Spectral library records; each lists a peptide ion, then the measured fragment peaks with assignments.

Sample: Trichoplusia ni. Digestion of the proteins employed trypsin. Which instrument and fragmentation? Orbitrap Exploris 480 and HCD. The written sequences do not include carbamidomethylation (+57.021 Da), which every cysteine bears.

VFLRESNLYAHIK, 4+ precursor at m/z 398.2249
120.081 ... 100.0 = imm. F
129.102 ... 7.4 = y_1-H2O
130.086 ... 8.9 = y_1-NH3
136.076 ... 75.3 = imm. Y
147.113 ... 12.9 = y_1
181.109 ... 4.7 = internal AH-CO
192.077 ... 6.5
199.108 ... 5.0
209.103 ... 33.1 = internal AH
219.149 ... 27.6 = a_2
223.155 ... 9.7 = internal HI-CO
227.102 ... 3.3
233.164 ... 6.8
234.650 ... 3.3 = y_4++
247.145 ... 3.6 = b_2
251.150 ... 13.7 = internal HI
260.197 ... 18.3 = y_2
300.659 ... 3.2
303.175 ... 4.5
316.182 ... 7.5 = y_5++
322.187 ... 20.8 = internal AHI
334.690 ... 10.5
351.683 ... 4.1
372.166 ... 35.9 = internal YAH
374.193 ... 3.3
389.717 ... 3.9
408.224 ... 16.8
416.222 ... 4.3
416.736 ... 6.8
417.262 ... 3.5 = internal FLR
457.257 ... 6.3
468.256 ... 3.0
468.292 ... 52.9 = y_4
485.250 ... 16.2 = internal LYAH
486.268 ... 8.4 = internal LRES
487.227 ... 4.6 = internal RESN
489.755 ... 7.0
555.289 ... 3.3
570.336 ... 11.5
572.317 ... 3.7
600.310 ... 35.4
615.325 ... 4.2
615.831 ... 5.7 = y_10++
631.356 ... 49.3 = y_5
633.336 ... 8.6
641.342 ... 3.4
664.365 ... 3.5
668.375 ... 3.3
672.377 ... 4.6 = y_11++
685.398 ... 7.9
699.380 ... 14.6
713.394 ... 10.1
719.383 ... 7.9
729.367 ... 3.0
730.356 ... 5.4
744.441 ... 9.7 = y_6
747.378 ... 59.5
832.467 ... 11.4
843.440 ... 4.0
846.441 ... 5.9 = b_7
860.461 ... 14.5
930.470 ... 3.7
947.496 ... 3.6
1094.568 ... 3.3
Reliability: secure

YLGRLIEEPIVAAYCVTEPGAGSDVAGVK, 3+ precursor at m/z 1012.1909
120.081 ... 2.8
129.102 ... 3.1 = y_1-H2O
133.043 ... 5.1 = imm. C(cam)
136.076 ... 11.3 = imm. Y
147.113 ... 4.0 = y_1
175.090 ... 3.4
183.149 ... 5.1 = internal PI-CO
203.085 ... 3.3
211.144 ... 5.8 = internal PI
232.112 ... 3.8 = internal CV-CO
259.092 ... 2.9 = internal EE
260.106 ... 3.1 = internal CV
303.201 ... 3.5 = y_3
310.213 ... 4.7 = internal PIV
324.101 ... 4.6 = internal YC
343.143 ... 7.2 = internal CVT-H2O
361.154 ... 2.8 = internal CVT
374.239 ... 5.2 = y_4
452.286 ... 2.9 = internal PIVAA
461.171 ... 2.7
473.307 ... 6.9 = y_5
479.253 ... 9.9 = y_11++
485.198 ... 6.0 = internal PGAGSD
536.295 ... 17.1 = b_9++
578.840 ... 5.1
584.268 ... 3.4
592.838 ... 11.3 = b_10++
628.370 ... 3.5
642.372 ... 15.9 = b_11++
655.303 ... 4.4
677.890 ... 14.6 = b_12++
712.328 ... 3.4
713.410 ... 9.0 = b_13++
716.448 ... 4.6 = b_6
732.389 ... 9.7 = y_8
783.398 ... 2.7
803.425 ... 3.7 = y_9
811.396 ... 6.1
845.487 ... 6.4 = b_7
860.447 ... 9.4 = y_10
939.485 ... 3.5 = y_11-H2O
957.499 ... 100.0 = y_11
974.531 ... 19.1 = b_8
998.495 ... 3.4
1068.531 ... 4.2 = y_12-H2O
1086.540 ... 9.3 = y_12
1089.026 ... 2.9
1156.667 ... 3.4 = a_10
1184.670 ... 15.3 = b_10
1187.589 ... 20.4 = y_13
1255.732 ... 4.2 = a_11
1256.753 ... 3.2
1283.734 ... 14.6 = b_11
1286.661 ... 6.7 = y_14
1326.774 ... 2.8 = a_12
1354.771 ... 11.4 = b_12
1397.823 ... 4.4 = a_13
1425.811 ... 15.1 = b_13
1446.686 ... 7.5 = y_15
1489.729 ... 2.9
1560.882 ... 3.8 = a_14
1588.872 ... 10.6 = b_14
1609.755 ... 3.8 = y_16
2078.056 ... 2.8 = b_18
Reliability: secure

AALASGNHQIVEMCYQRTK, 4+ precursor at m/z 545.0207
120.081 ... 36.4
129.102 ... 7.3 = y_1-H2O
133.043 ... 29.4 = imm. C(cam)
136.076 ... 19.3 = imm. Y
143.081 ... 96.8 = b_2
147.113 ... 8.2 = y_1
157.133 ... 100.0 = internal AL-CO
159.076 ... 8.4 = internal AS
185.128 ... 52.7 = internal AL
211.144 ... 14.0
219.149 ... 12.7
229.118 ... 7.6 = internal VE
256.165 ... 37.5 = b_3
305.159 ... 9.7
340.677 ... 24.8
348.195 ... 11.2 = y_5++
354.670 ... 8.1
397.219 ... 12.5
404.260 ... 13.6 = y_3
428.210 ... 22.2 = y_6++
493.731 ... 37.0 = y_7++
524.220 ... 23.7
531.594 ... 12.1 = y_12+++
532.319 ... 34.3 = y_4
549.243 ... 7.4 = y_8-H2O++
558.253 ... 20.1 = y_8++
588.615 ... 11.4 = y_14+++
595.258 ... 21.1
607.786 ... 13.6 = y_9++
611.622 ... 8.5
611.953 ... 19.0
617.626 ... 68.3 = y_15+++
629.629 ... 8.3
635.302 ... 16.2
635.633 ... 36.3
637.305 ... 22.5
641.305 ... 65.0 = y_16+++
664.329 ... 15.9 = y_10++
678.997 ... 11.5 = y_17+++
690.727 ... 13.1
695.383 ... 70.3 = y_5
708.342 ... 35.7
719.850 ... 9.0 = y_11-NH3++
728.359 ... 16.3 = y_11++
736.373 ... 14.3
796.887 ... 17.0 = y_12++
807.410 ... 17.6
821.431 ... 11.6
838.387 ... 12.8 = y_6-NH3
855.413 ... 88.6 = y_6
865.415 ... 22.0
882.420 ... 13.5 = y_14++
917.425 ... 15.9 = y_15-NH3++
925.935 ... 47.6 = y_15++
936.452 ... 28.3
952.944 ... 11.5 = y_16-NH3++
961.454 ... 30.5 = y_16++
986.453 ... 57.4 = y_7
1049.538 ... 9.1
1098.479 ... 8.9 = y_8-NH3
1115.497 ... 55.0 = y_8
1214.562 ... 28.3 = y_9
1327.646 ... 17.5 = y_10
1455.708 ... 7.3 = y_11
Reliability: secure